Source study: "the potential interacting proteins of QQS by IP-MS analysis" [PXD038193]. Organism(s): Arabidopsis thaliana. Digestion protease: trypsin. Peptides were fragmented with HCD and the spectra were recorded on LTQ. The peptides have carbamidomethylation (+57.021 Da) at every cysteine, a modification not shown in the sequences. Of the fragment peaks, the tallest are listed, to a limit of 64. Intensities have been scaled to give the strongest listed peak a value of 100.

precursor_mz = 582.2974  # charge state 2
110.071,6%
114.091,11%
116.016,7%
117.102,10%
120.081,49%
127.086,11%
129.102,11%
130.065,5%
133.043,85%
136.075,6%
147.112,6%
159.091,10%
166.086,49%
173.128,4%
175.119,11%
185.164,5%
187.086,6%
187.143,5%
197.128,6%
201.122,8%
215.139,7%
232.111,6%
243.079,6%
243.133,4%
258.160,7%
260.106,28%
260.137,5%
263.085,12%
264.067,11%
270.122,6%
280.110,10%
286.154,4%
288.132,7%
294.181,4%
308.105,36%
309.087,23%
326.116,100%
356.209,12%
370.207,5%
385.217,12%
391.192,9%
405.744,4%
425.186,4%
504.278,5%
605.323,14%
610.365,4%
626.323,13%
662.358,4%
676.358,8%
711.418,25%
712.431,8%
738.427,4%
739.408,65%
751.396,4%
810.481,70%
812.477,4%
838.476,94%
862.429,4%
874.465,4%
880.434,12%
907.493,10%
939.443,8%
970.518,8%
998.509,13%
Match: IDRPSGIVCF
Confidence: 99%
Modified residues: only the fixed ones
Calculated monoisotopic mass: 1162.5805 Da
Share of listed intensity explained: 63%
Observed mass: 1162.580 Da
Fragment matches:
120.081: imm(F)
133.043: imm(C(cam))
166.086: y1
201.122: a2
232.111: internal VC-CO
260.106: internal VC
308.105: y2-H2O
326.116: y2
370.207: b7++
385.217: b3
425.186: y3
626.323: b6
739.408: b7
810.481: a8
838.476: b8
970.518: a9
998.509: b9